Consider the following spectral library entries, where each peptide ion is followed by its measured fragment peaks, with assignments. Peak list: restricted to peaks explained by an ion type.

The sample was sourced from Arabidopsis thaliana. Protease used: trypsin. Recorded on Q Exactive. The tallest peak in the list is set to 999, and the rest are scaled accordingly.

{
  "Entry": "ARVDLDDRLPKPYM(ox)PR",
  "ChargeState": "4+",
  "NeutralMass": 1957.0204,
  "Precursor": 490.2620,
  "Mz": [430.232,442.246,459.592,471.244,474.263,518.271,527.787,555.328,576.309,582.273,615.323,640.363,670.350,679.321],
  "height": [572,349,273,592,690,368,525,99,161,181,677,999,839,547],
  "ann": ["y10(3+)","b4","b12(3+)","b8(2+)","prec-CH4SO(4+)","y4-CH4SO","b9(2+)","b5","b10(2+)","y4","y5-CH4SO","b11(2+)","b6","y5"]
}
Confidence in the match: confident